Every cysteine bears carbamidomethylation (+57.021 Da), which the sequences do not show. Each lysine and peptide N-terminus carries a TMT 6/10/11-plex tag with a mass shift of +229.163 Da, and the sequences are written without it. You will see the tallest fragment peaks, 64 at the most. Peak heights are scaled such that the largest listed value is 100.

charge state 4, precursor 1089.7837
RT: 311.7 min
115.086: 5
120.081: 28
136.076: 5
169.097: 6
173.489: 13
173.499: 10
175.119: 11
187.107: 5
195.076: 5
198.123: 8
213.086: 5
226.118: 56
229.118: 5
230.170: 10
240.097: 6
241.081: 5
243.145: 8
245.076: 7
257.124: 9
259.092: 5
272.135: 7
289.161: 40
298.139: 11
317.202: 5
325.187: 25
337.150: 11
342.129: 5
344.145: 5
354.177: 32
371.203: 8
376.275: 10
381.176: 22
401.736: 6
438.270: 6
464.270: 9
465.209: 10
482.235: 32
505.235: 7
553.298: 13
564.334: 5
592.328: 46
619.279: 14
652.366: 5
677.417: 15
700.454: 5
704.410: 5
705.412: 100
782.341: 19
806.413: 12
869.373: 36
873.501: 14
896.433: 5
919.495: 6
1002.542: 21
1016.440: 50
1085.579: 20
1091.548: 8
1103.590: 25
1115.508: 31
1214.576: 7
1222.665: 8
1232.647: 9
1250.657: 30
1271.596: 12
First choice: SFQLPAETFPQQQPQVIDVDEVEETGVVFSYNTDNR - high, 99%
Elemental formula: C190[13C]4H292N47[15N]O66
Calculated monoisotopic mass: 4355.1073 Da
Cleavages seen: 18 of 35
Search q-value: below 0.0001
Precursor neutral mass: 4355.106 Da
Order not fixed by the main ion series: P5-A6, P10-T25, T33-D34
Ions assigned:
120.081	imm. F
136.076	imm. Y
169.097	int. PA
175.119	y1
198.123	int. PQ-CO
226.118	int. PQ
229.118	int. ID
230.170	whole tag
241.081	int. EE-H2O
245.076	int. DE
257.124	int. QQ
259.092	int. EE
272.135	y2-NH3
289.161	y2
298.139	int. PAE
317.202	b1
325.187	int. PQV
344.145	int. VDE
354.177	int. PQQ
438.270	int. PQVI
464.270	b2
482.235	int. PQQQ
505.235	y4
553.298	int. PQVID
564.334	a3
592.328	b3
619.279	y5
652.366	int. PQVIDV
677.417	a4
705.412	b4
782.341	y6
869.373	y7
873.501	b6
1002.542	b7
1016.440	y8
1085.579	b8-H2O
1103.590	b8
1115.508	y9
1214.576	y10
1222.665	a9
1232.647	b9-H2O
1250.657	b9
1271.596	y11

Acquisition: The biological source of the sample is Sus scrofa domesticus. Sample details: strain: Large White; material: myocardial tissue. The peptides result from digestion with trypsin. These are HCD spectra acquired on Orbitrap Fusion.